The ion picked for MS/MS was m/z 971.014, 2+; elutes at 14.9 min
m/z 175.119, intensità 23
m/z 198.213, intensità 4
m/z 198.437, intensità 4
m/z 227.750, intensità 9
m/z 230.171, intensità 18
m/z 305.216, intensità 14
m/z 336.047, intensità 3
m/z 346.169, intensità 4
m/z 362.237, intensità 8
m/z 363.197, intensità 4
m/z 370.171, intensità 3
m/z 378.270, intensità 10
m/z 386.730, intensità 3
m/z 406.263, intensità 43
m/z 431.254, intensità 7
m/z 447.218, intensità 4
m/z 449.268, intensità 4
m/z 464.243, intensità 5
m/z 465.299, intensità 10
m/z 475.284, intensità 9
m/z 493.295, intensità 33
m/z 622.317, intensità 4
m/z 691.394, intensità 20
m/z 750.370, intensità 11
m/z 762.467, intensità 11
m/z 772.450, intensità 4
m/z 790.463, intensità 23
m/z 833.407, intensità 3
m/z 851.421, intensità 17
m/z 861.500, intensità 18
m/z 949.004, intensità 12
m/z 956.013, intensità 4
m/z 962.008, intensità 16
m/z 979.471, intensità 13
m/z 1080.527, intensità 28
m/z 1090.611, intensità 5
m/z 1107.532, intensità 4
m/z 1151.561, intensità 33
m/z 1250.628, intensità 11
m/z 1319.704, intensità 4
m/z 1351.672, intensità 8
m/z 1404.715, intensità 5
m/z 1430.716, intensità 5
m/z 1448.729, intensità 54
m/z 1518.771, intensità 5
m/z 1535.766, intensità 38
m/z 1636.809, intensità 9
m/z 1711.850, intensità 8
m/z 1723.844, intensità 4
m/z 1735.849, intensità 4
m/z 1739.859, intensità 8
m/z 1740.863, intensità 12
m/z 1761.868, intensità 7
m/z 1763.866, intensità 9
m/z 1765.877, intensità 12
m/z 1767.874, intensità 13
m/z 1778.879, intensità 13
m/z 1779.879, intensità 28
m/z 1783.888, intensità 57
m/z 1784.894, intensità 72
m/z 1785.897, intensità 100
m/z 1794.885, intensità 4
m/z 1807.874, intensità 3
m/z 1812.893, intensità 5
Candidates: {"[TMTpro]-TSPTVATQTGASATSTR": "99%"}
Elemental formula: C73[13C]7H138N22[15N]2O31
Calculated monoisotopic mass: 1940.0135 Da
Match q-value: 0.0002
From protein: Protein FAM117B (FAM117B, Q6P1L5)
Position in protein: 105-121
Order not shown by the fragments: G10-A11, S12-A13, S15-T16
Ion assignments: 175.119 y1, 305.216 intact tag, 346.169 y3-NH3, 363.197 y3, 378.270 a1, 406.263 b1, 447.218 y4-NH3, 464.243 y4, 465.299 a2, 475.284 b2-H2O, 493.295 b2, 622.317 y6, 691.394 b4, 750.370 y8, 762.467 a5, 772.450 b5-H2O, 790.463 b5, 833.407 y9-H2O, 851.421 y9, 861.500 b6, 962.008 parent-H2O++, 979.471 y10, 1080.527 y11, 1090.611 b8, 1151.561 y12, 1250.628 y13, 1319.704 b11, 1351.672 y14, 1430.716 y15-H2O, 1448.729 y15, 1535.766 y16

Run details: Organism of origin: Homo sapiens. Sample details: material: cells. Cleaved with trypsin. The technique used to fragment the peptides was HCD.